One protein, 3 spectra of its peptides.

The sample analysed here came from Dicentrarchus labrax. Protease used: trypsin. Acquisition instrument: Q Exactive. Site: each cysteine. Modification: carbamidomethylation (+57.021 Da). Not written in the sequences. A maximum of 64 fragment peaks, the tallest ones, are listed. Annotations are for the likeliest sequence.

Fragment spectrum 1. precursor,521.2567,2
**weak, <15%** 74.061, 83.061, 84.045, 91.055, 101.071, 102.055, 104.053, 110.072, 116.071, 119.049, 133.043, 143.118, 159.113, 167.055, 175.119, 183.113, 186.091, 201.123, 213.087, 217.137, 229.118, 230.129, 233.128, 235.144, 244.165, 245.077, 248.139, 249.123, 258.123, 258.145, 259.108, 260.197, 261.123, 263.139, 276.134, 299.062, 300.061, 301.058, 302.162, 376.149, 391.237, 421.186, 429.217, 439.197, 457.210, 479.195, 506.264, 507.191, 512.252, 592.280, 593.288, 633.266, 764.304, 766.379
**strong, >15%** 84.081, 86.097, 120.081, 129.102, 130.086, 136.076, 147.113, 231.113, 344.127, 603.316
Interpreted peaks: [(147.113, "y1"), (260.197, "y2"), (391.237, "y3"), (506.264, "y4"), (603.316, "y5"), (302.162, "y5^2"), (766.379, "y6"), (276.134, "b2"), (439.197, "b3"), (129.102, "y1-H2O"), (130.086, "y1-NH3"), (258.123, "b2-H2O"), (259.108, "b2-NH3"), (421.186, "b3-H2O"), (633.266, "b5-H2O"), (764.304, "b6-H2O"), (101.071, "a1"), (248.139, "a2"), (512.252, "p-H2O^2"), (213.087, "internal-PD"), (233.128, "internal-YP-CO"), (261.123, "internal-YP"), (344.127, "internal-PDM"), (376.149, "internal-YPD"), (457.210, "internal-PDMI"), (507.191, "internal-YPDM"), (84.045, "Imm-Q-NH3"), (84.081, "Imm-K-NH3"), (86.097, "Imm-L/I"), (104.053, "Imm-M"), (120.081, "Imm-F"), (136.076, "Imm-Y")]
Call: QFYPDMIK
Probability: 99%

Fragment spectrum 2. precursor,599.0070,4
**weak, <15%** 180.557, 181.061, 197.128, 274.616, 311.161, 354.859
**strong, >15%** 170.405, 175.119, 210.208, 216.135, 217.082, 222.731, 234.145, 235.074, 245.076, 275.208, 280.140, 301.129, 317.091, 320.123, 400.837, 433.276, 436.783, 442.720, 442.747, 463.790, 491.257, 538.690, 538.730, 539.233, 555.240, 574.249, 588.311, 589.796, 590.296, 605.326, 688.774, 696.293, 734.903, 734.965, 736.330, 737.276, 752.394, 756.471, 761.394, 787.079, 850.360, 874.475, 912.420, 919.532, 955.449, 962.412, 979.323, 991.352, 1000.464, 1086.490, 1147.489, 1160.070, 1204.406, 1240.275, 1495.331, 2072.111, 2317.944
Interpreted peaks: [(275.208, "y2"), (433.276, "y4"), (605.326, "y6"), (752.394, "y7"), (912.420, "y8"), (1086.490, "y10"), (245.076, "b2"), (962.412, "b8"), (538.730, "b9^2"), (1147.489, "b10"), (574.249, "b10^2"), (688.774, "b12-H2O^2"), (217.082, "a2"), (320.123, "internal-FGD"), (539.233, "b9^2+i")]
Call: DELHHSGWNACSSCFGDASKK
Probability: 99%

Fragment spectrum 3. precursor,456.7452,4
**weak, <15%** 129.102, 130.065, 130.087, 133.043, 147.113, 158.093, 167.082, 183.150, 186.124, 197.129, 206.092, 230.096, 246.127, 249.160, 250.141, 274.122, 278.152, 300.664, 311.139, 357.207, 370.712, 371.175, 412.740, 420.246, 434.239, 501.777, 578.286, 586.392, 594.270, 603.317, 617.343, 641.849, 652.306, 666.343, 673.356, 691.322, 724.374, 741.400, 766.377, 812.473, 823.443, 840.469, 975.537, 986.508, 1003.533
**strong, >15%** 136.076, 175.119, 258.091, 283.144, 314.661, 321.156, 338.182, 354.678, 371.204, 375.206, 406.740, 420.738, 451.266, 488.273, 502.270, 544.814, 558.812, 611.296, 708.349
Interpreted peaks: [(175.119, "y1"), (338.182, "y2"), (451.266, "y3"), (611.296, "y4"), (708.349, "y5"), (354.678, "y5^2"), (250.141, "b4^2"), (314.661, "b5^2"), (741.400, "b6"), (371.204, "b6^2"), (840.469, "b7"), (420.738, "b7^2"), (1003.533, "b8"), (502.270, "b8^2"), (558.812, "b9^2"), (158.093, "y1-NH3"), (321.156, "y2-NH3"), (434.239, "y3-NH3"), (594.270, "y4-NH3"), (691.322, "y5-NH3"), (724.374, "b6-NH3"), (823.443, "b7-NH3"), (986.508, "b8-NH3"), (812.473, "a7"), (975.537, "a8"), (230.096, "internal-PC-CO"), (246.127, "internal-CI-CO"), (258.091, "internal-PC"), (274.122, "internal-CI"), (371.175, "internal-LPC"), (133.043, "Imm-C(cam)"), (136.076, "Imm-Y")]
Call: GRREEIVYLPCIYR
Probability: 99%

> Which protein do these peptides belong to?
Methanethiol oxidase (selenbp1, A0A8C4DN00).

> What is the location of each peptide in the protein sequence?
GRREEIVYLPCIYR (36-49), DELHHSGWNACSSCFGDASKK (85-105), QFYPDMIK (428-435).

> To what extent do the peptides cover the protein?
Coverage = 43/488 residues = 9%.